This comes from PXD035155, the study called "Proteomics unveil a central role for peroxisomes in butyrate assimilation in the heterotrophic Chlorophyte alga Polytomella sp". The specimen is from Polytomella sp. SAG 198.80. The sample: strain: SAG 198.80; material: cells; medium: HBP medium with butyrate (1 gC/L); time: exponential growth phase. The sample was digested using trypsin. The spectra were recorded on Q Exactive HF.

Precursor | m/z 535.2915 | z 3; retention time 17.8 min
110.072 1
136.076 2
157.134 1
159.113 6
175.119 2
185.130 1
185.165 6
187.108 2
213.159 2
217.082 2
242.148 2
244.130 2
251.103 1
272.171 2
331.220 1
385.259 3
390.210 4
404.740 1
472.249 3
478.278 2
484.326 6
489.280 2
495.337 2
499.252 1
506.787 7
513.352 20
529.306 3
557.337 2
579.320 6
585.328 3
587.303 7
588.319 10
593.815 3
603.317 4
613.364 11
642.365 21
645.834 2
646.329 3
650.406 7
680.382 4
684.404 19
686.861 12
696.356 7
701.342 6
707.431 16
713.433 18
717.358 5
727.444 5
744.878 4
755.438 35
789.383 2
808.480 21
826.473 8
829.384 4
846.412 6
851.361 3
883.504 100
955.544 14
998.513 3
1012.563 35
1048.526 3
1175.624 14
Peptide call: VLTDYGFTGHPLRK
Match probability: 99%
Not ruled out: none in contention
Modifications: none
Formula: C74H114N20O20
Explained intensity: 34%
Cleavages seen: 9 of 13
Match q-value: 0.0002
Protein: NADH:ubiquinone oxidoreductase 30kDa subunit domain-containing protein (PPAR00522_LOCUS17998, A0A7S0VFV2)
Position in protein: 189-202
Measured neutral mass: 1602.853 Da
Assignments:
mz,ion
110.07,imm. H
136.08,imm. Y
185.17,a2
213.16,b2
404.74,y7²⁺
478.28,y8²⁺
495.34,y4-H2O
506.79,y9²⁺
513.35,y4
579.32,y10-H2O²⁺
588.32,y10²⁺
645.83,y11²⁺
650.41,y5
696.36,y12²⁺
707.43,y6
808.48,y7
955.54,y8
1012.56,y9
1175.62,y10